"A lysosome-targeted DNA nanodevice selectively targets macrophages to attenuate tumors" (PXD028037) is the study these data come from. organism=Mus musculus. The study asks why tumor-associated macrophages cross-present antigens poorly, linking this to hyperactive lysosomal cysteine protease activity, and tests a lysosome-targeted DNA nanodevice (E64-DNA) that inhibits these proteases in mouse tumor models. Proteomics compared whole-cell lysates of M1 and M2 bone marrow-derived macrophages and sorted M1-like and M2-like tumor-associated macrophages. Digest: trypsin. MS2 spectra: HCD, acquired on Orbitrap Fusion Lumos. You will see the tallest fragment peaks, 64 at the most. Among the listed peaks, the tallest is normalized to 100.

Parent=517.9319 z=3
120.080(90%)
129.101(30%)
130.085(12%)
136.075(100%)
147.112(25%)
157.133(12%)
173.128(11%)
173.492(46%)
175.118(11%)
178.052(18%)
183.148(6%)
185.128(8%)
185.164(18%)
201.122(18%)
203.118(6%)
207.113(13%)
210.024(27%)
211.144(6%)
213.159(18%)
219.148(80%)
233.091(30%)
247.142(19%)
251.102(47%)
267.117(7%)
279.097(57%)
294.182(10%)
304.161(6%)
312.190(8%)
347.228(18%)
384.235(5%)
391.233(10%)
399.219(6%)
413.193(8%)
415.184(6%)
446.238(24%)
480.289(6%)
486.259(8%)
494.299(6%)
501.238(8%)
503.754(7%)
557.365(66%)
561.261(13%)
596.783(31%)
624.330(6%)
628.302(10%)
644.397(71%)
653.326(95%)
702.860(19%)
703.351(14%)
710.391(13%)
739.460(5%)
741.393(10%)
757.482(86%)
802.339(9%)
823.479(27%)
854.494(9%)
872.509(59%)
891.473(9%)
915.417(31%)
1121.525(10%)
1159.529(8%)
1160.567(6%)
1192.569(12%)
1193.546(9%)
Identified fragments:
Imm-F 120.080
y1-H2O+ 129.101
y1-NH3+ 130.085
y1+ 147.112
a2+ 219.148
b2+ 247.142
y2+ 294.182
y3+ 391.233
IADD internal 415.184
y7++ 446.238
TREN internal 501.238
y8++ 503.754
y9++ 561.261
y10++ 596.783
y11++ 653.326
y12++ 702.860
b12++ 703.351
y7+ 891.473
y9+ 1121.525
y10+ 1192.569
Top candidate: FVIADDTRENPFK
Est. probability: 0.99
PTMs: none
Formula: C70H106N18O22
Calculated mass: 1550.7729 Da
Cleavages seen: 9 of 12
Residues whose order the peaks leave open: T7-N10